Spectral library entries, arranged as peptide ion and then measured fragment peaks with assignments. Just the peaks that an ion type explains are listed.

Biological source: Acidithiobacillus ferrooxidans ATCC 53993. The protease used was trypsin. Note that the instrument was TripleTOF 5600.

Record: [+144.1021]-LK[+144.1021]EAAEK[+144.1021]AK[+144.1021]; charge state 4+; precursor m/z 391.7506
145.109	74	intact tag
291.218	100	y1
362.250	60	y2
436.267	20	y8^3
659.431	25	b3
730.466	41	b4
834.541	30	y5
Estimated confidence: 99%

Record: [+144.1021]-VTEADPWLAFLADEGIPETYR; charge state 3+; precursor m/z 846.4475
120.080	38	Imm-F
145.110	31	intact tag
175.116	33	y1
474.276	23	b3
545.311	21	b4
660.333	100	b5
665.325	74	y5
757.400	21	b6
835.440	30	y7
943.477	53	b7
964.486	51	y8
1079.523	34	y9
1150.528	42	y10
Estimated confidence: 90%